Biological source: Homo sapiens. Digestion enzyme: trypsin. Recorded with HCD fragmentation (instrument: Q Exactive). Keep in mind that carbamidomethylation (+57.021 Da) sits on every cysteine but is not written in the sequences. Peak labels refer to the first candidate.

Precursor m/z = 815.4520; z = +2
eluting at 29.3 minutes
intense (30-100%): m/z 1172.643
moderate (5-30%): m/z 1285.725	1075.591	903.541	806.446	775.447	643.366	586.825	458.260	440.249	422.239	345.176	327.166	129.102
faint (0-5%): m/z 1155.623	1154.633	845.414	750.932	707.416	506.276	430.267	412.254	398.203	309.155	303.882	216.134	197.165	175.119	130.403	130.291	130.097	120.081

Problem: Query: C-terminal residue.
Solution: Arginine, symbol R.

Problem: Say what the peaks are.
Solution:
- 175.119: y1
- 506.276: y4
- 775.447: y7
- 903.541: y8
- 1075.591: y10
- 1172.643: y11
- 586.825: y11++
- 1285.725: y12
- 643.366: y12++
- 707.416: y13++
- 750.932: y14++
- 345.176: b3
- 458.260: b4
- 1154.633: y11-H2O
- 1155.623: y11-NH3
- 327.166: b3-H2O
- 440.249: b4-H2O
- 430.267: a4
- 806.446: precursor-H2O++
- 216.134: internal SK
- 398.203: internal PGDK

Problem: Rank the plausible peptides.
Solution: ESKLPGDKGLVLMSR, probability 99%